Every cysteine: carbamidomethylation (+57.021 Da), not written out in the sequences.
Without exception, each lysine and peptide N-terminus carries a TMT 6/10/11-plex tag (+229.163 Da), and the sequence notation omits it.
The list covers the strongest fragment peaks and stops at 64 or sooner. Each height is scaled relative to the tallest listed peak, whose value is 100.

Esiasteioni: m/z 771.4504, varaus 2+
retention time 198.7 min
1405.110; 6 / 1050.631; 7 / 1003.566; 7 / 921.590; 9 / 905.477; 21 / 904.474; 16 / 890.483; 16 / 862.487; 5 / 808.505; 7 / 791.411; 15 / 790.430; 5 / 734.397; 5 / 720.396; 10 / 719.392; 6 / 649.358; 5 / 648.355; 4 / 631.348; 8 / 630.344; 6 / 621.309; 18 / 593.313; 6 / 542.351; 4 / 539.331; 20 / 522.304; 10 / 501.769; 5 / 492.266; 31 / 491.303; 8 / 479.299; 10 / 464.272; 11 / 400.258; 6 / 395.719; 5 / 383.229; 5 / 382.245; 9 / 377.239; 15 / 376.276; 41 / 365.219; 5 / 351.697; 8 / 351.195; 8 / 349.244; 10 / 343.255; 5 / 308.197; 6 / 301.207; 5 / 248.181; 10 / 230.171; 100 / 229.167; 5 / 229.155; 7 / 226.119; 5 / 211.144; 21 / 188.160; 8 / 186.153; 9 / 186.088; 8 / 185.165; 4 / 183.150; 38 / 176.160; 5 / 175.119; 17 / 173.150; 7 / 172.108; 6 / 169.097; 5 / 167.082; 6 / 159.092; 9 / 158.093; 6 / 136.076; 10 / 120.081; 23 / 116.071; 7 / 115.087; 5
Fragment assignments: imm. F at 120.081, y1-NH3 at 158.093, y1 at 175.119, intact tag at 230.171, LPP internal at 308.197, a1 at 349.244, PPIG internal at 365.219, b1 at 377.239, a2 at 464.272, b2 at 492.266, y5-NH3 at 522.304, y5 at 539.331, a3 at 593.313, b3 at 621.309, b4 at 734.397, b5 at 791.411, y8 at 808.505, a6 at 862.487, b6 at 890.483, y9 at 921.590, b7 at 1003.566, y10 at 1050.631
Putative peptide: FDEIGVLPPIGR
Estimated probability: 99%
Competing matches: none
Mods: only the fixed ones
Elemental formula: C69[13C]4H117N16[15N]O19
Calculated monoisotopic mass: 1540.8816 Da
Precursor mass error: +3.0 ppm
Explained intensity: 48%
Peptide ends: one end was not made by the enzyme

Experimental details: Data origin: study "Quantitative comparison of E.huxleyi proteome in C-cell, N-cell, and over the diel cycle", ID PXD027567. The origin of the sample is Emiliania huxleyi. Cells sonicated in SDS buffer, FASP/on-filter tryptic digest, TMT labelling, C18 desalting; nanoLC (EASY-nLC 1000, C18, 4 h gradient) on Q Exactive HF. Digest: trypsin. Acquired on Q Exactive HF with HCD.